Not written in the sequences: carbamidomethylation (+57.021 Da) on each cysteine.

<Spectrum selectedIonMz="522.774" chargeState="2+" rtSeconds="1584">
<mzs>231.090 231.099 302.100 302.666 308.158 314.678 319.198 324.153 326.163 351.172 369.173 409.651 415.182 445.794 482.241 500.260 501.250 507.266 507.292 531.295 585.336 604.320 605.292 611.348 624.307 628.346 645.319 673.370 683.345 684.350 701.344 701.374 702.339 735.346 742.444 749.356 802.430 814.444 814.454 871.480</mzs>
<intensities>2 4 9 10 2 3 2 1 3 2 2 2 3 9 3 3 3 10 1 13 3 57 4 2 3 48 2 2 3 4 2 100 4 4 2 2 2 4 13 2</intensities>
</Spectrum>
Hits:
1. ETLPPGFQR, probability 0.95
Intensity explained: 56%
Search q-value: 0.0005
Protein match: Acetyl-coenzyme A carboxylase carboxyl transferase subunit beta (accD, B8H660)
Protein positions: 260-268
Organism: Caulobacter vibrioides
Precursor neutral mass: 1043.533 Da
Order not shown by the fragments: E1-T2, G6-R9
Assignments: 507.266 -> y4+ | 604.320 -> y5+ | 302.666 -> y5++ | 701.374 -> y6+ | 814.454 -> y7+ | 231.099 -> b2+ | 684.350 -> y6-NH3+

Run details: The sample was sourced from Caulobacter vibrioides NA1000. Conditions of this sample: strain: NA1000; medium: PYE. Proteins were digested with trypsin. Spectra from timsTOF Pro.